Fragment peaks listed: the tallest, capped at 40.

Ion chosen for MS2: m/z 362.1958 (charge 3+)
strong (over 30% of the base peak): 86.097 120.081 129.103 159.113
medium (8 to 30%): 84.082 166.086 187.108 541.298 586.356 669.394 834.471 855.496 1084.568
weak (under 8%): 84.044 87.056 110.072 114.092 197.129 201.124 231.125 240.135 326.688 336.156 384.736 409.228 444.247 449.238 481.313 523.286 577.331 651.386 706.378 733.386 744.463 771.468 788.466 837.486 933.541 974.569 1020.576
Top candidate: SVKEKISM(ox)F
Chance of being right: 90%
Modifications: oxidation on M8
Chemical formula: C48H81N11O15S
Theoretical neutral mass: 1083.5634 Da
Mass error: +2.0 ppm
Bonds covered: 3 of 8
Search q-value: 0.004
Protein: CTP synthase 1 (CTPS1, P17812)
Residues: 225-233
Species: Homo sapiens
Precursor neutral mass: 1083.566 Da
Ion assignments:
  84.044 imm E-H2O
  84.082 imm K-NH3
  86.097 imm L/I
  120.081 imm F
  159.113 a2
  166.086 y1
  187.108 b2
  201.124 int IS
  336.156 y3-CH4SO
  444.247 b4
  449.238 y4-CH4SO
  577.331 y5-CH4SO
  706.378 y6-CH4SO
  834.471 y7-CH4SO
  855.496 b8-CH4SO
  933.541 y8-CH4SO
  1084.568 p

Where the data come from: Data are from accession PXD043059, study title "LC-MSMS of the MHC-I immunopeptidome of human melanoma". The sample was obtained from Homo sapiens. Sample conditions: extract: MHC class I immunoprecipitated peptides. The samples were not digested with a protease. For these measurements the instrument was orbitrap.